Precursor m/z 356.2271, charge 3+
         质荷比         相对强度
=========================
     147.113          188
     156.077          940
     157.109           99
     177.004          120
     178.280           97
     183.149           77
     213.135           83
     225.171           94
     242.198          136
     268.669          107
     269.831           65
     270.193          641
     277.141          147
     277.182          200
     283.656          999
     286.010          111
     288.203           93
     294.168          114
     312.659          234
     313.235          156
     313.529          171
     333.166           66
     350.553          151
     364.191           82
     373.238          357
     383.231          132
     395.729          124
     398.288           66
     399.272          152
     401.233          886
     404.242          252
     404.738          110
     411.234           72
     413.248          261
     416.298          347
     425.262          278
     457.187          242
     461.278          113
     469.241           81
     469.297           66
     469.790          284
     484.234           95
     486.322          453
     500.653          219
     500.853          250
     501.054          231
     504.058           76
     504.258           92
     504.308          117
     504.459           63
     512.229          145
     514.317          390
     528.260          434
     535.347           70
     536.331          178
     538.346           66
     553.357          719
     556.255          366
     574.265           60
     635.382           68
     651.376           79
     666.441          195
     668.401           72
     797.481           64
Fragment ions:
- y1, 147.113
- a2, 242.198
- y4-NH3++, 268.669
- b2, 270.193
- y4++, 277.182
- p-NH3+++, 350.553
- a3, 373.238
- b6-NH3++, 395.729
- y3-H2O, 398.288
- y3-NH3, 399.272
- b3, 401.233
- b6++, 404.242
- y3, 416.298
- a4, 486.322
- b4, 514.317
- y4-H2O, 535.347
- y4-NH3, 536.331
- y4, 553.357
- b5, 651.376
- y5, 666.441
- y6, 797.481
Leading candidate: RLMLHRIK
How sure: high
Monoisotopic mass: 1065.6593 Da; Precursor mass error: +0.1 ppm; Matched intensity: 43%; Cleavages seen: 6 of 7; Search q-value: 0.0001; Observed mass: 1065.659 Da; Stretches of unproven order: R1-L2

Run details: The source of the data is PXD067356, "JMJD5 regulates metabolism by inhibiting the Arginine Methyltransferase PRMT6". Organisms in this study: Homo sapiens and Mus musculus. The peptides result from digestion with trypsin. How were the spectra acquired? On Orbitrap Fusion Lumos, using HCD.